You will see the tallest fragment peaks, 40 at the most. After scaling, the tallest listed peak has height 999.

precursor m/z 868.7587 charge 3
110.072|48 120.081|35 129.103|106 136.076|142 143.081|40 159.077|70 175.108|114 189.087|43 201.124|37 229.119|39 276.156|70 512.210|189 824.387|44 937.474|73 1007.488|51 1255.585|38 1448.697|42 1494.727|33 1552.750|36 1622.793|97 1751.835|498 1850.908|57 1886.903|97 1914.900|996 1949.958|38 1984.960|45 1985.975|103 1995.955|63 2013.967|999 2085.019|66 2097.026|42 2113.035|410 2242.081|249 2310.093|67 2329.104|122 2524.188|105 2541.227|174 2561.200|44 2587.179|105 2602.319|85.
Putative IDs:
- [Gln->pyro-Glu]-QERDPSKIKWGDAGAEYVVESTGV (confidence 99%)
Modified residues: cyclisation to pyroglutamate on the N-terminus; Formula: C114H174N30O40; Monoisotopic mass: 2603.2504 Da; Intensity explained: 79%; Backbone bonds with an ion: 12 of 23; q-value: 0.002; Observed mass: 2603.254 Da; Order not fixed by the main ion series: Q1-D4, P5-K7, K9-A13, G14-A15, G23-V24
Marked peaks:
110.072|48 [?] 120.081|35 [?] 129.103|106 [?] 136.076|142 [imm. Y] 143.081|40 [?] 159.077|70 [internal-TG] 175.108|114 [y2] 189.087|43 [internal-ST] 201.124|37 [internal-VE-CO] 229.119|39 [internal-VE] 276.156|70 [y3] 512.210|189 [b4] 824.387|44 [b7] 937.474|73 [b8] 1007.488|51 [b18++] 1255.585|38 [?] 1448.697|42 [?] 1494.727|33 [b13] 1552.750|36 [?] 1622.793|97 [b15] 1751.835|498 [b16] 1850.908|57 [?] 1886.903|97 [a17] 1914.900|996 [b17] 1949.958|38 [?] 1984.960|45 [?] 1985.975|103 [a18] 1995.955|63 [b18-H2O] 2013.967|999 [b18] 2085.019|66 [?] 2097.026|42 [?] 2113.035|410 [b19] 2242.081|249 [b20] 2310.093|67 [?] 2329.104|122 [b21] 2524.188|105 [?] 2541.227|174 [?] 2561.200|44 [?] 2587.179|105 [?] 2602.319|85 [?].

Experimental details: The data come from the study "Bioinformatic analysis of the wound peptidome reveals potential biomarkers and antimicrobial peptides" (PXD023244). Derived from Homo sapiens. The sample: material: wound fluid; method: Q Exactive HF-X, label free, data-dependent acquisition. Peptides analyzed as is, no protease digest.